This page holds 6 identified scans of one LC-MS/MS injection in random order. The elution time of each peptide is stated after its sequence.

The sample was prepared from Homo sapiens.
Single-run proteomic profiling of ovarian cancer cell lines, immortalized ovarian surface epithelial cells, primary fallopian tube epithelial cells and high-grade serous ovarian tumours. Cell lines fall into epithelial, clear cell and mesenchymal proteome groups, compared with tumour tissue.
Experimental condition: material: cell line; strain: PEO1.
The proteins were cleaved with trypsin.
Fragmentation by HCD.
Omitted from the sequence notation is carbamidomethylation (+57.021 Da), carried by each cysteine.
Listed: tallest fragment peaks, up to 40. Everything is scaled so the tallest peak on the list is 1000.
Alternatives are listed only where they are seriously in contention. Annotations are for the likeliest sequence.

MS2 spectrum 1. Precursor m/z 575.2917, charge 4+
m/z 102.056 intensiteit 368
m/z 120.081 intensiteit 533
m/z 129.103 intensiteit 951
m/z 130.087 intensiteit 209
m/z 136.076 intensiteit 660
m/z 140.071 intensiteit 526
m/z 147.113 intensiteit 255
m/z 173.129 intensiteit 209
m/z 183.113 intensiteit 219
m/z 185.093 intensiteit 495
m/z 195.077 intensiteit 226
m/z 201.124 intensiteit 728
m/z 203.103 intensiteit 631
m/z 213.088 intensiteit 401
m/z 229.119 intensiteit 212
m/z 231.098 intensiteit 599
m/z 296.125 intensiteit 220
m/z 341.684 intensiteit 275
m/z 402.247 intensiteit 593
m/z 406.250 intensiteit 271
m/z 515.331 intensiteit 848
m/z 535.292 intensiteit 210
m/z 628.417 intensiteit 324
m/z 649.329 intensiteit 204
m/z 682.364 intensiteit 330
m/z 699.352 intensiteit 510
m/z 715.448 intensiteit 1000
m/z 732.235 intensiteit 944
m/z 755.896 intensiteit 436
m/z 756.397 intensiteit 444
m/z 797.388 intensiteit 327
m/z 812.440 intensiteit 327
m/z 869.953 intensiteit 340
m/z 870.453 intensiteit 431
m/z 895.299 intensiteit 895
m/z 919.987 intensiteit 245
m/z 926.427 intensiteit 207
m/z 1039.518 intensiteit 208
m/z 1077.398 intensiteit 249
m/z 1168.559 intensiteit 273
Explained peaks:
ion	m/z
a1	102.056
imm(F)	120.081
y1-H2O	129.103
y1-NH3	130.087
y1	147.113
a2	203.103
b2-H2O	213.088
b2	231.098
y5++	341.684
y3	406.250
y4	535.292
y5	682.364
y11++	699.352
y12++	755.896
y12++ iso1	756.397
y6	797.388
y13++	812.440
y14++	869.953
y14++ iso1	870.453
y7	926.427
y8	1039.518
y9	1168.559
Leading candidate: ETTEVDLLTKELEDFEMKK
Reliability: 99%
Recorded at 239.4 min

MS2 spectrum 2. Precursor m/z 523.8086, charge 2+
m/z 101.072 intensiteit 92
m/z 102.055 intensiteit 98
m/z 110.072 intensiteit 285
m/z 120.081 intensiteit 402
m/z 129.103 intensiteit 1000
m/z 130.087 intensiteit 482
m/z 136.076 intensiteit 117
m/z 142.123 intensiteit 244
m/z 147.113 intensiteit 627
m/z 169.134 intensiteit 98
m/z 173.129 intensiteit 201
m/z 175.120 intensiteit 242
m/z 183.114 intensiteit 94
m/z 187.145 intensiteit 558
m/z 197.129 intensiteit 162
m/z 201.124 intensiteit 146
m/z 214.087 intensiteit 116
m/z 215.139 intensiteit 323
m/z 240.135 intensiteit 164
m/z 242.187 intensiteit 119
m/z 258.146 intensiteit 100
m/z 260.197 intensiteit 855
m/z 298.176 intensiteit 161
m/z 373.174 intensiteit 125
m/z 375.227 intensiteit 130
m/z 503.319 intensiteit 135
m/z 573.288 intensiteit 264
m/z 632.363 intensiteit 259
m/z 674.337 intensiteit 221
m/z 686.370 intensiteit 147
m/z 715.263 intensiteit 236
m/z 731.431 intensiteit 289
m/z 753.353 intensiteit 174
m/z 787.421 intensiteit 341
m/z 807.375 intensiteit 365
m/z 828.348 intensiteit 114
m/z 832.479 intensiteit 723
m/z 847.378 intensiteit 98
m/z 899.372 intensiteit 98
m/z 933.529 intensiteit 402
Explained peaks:
ion	m/z
imm(E)	102.055
y1-H2O	129.103
y1-NH3	130.087
y1	147.113
internal TV-CO	173.129
internal TV-H2O	183.114
a2	187.145
b2-H2O	197.129
internal TV	201.124
b2	215.139
internal EK-H2O	240.135
y2-H2O	242.187
internal EK	258.146
y2	260.197
b3-H2O	298.176
internal EKD	373.174
y3	375.227
y4	503.319
y5	632.363
y6	731.431
b7	787.421
y7	832.479
y8	933.529
Leading candidate: ITTVEKDIK
Reliability: 99%
Recorded at 56.4 min

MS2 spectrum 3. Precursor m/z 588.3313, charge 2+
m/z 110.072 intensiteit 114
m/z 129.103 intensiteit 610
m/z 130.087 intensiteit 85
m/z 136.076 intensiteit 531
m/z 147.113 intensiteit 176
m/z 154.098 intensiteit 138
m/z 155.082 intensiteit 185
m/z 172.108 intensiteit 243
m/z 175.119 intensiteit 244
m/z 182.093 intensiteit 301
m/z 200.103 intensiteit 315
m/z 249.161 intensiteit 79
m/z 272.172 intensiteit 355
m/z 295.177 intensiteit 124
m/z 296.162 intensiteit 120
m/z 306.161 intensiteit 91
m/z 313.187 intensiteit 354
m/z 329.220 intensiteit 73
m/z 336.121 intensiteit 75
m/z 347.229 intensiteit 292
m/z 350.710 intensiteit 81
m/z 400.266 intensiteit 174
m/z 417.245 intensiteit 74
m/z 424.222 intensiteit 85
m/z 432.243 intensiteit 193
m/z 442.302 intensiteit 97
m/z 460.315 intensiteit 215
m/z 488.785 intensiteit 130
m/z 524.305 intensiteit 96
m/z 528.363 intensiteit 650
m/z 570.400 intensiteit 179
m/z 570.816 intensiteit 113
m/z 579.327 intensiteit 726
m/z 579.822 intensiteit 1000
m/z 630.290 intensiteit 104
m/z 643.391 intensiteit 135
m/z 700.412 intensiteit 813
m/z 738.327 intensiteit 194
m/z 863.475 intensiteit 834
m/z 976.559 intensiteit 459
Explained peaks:
ion	m/z
imm(Y)	136.076
a2	172.108
y1	175.119
b2-H2O	182.093
b2	200.103
y2	272.172
b3-H2O	295.177
b3-NH3	296.162
b3	313.187
internal YGD	336.121
y6++	350.710
y3	400.266
y7++	432.243
y8++	488.785
y9++	524.305
y4	528.363
parent-H2O++	579.327
parent-NH3++	579.822
b6-H2O	630.290
y5	643.391
y6	700.412
y7	863.475
y8	976.559
Leading candidate: QALYGDKKPR
Reliability: 99%
Recorded at 31.5 min

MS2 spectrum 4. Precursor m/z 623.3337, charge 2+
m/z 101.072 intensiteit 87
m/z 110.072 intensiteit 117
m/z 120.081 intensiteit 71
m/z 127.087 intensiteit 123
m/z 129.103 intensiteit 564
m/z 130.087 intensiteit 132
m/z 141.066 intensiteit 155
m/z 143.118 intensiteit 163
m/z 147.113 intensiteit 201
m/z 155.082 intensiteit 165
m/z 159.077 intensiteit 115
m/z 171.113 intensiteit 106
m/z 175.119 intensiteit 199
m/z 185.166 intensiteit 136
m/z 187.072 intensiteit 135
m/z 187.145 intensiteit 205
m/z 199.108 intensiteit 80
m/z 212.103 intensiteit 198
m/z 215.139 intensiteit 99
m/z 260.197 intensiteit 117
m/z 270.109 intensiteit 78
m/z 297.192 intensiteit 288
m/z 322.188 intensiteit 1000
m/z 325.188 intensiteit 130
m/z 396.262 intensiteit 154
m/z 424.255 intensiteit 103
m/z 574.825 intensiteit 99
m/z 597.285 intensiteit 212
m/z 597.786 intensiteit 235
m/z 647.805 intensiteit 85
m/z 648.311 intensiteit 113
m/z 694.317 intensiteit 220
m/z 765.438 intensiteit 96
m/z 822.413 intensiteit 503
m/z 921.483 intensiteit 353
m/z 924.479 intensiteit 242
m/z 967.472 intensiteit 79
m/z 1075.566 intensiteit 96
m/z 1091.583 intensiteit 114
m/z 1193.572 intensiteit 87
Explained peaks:
ion	m/z
imm(Q)	101.072
imm(F)	120.081
a2	127.087
internal GL-CO	143.118
b2	155.082
internal GL	171.113
y1	175.119
b3	212.103
a4	297.192
y2	322.188
b4	325.188
a5	396.262
b5	424.255
y5	694.317
y6	822.413
y7	921.483
b9	924.479
y9	1091.583
Leading candidate: GPGLVKQEDFR
Reliability: 99%
Recorded at 89.0 min

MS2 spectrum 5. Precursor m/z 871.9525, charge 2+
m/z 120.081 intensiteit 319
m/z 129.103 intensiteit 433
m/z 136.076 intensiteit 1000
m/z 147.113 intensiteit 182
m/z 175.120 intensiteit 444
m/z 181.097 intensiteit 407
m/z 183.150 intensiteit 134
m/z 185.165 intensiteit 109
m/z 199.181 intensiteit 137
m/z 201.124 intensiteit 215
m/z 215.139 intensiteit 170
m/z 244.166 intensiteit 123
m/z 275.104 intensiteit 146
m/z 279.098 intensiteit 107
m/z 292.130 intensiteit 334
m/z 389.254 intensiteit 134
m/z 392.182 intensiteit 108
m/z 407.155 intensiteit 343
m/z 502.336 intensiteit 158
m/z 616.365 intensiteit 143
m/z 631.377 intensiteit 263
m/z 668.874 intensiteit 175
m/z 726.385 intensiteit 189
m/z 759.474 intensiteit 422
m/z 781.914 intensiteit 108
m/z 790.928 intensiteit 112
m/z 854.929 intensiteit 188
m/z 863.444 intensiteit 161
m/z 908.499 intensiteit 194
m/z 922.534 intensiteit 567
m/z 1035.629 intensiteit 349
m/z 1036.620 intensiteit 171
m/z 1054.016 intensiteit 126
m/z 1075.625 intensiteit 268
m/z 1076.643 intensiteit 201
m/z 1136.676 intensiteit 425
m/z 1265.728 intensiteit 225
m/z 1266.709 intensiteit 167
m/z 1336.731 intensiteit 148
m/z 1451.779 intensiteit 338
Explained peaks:
ion	m/z
imm(Y)	136.076
y1	175.120
internal TL	215.139
b2-NH3	275.104
b2	292.130
y3	389.254
b3	407.155
y4	502.336
y5	631.377
y11++	668.874
y12++	726.385
y6	759.474
y13-NH3++	781.914
parent-NH3++	863.444
y7	922.534
y8	1035.629
y9	1136.676
y10	1265.728
y11	1336.731
y12	1451.779
Leading candidate: YQDAETLYKEILTR
Reliability: 99%
Recorded at 199.4 min

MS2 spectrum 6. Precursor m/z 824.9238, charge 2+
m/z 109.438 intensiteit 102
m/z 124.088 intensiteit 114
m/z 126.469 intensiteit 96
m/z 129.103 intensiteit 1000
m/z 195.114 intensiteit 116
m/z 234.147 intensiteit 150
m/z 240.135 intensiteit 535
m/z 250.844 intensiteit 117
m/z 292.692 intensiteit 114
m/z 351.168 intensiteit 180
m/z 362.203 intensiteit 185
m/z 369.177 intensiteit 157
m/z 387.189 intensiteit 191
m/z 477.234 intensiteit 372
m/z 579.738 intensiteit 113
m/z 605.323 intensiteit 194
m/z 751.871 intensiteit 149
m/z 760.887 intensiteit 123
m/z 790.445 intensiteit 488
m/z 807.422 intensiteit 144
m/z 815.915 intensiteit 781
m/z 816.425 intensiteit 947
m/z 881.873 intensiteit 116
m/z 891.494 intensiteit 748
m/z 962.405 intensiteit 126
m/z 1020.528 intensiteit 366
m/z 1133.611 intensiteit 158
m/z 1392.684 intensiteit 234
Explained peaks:
ion	m/z
y1-H2O	129.103
y2	234.147
b2-H2O	240.135
y3	362.203
b3-H2O	369.177
b3	387.189
y4	477.234
y5	605.323
b13++	751.871
y7	790.445
parent-H2O++	815.915
parent-NH3++	816.425
y8	891.494
y9	1020.528
y10	1133.611
Leading candidate: EKEELETGKKDQSK
Reliability: 99%
Recorded at 17.8 min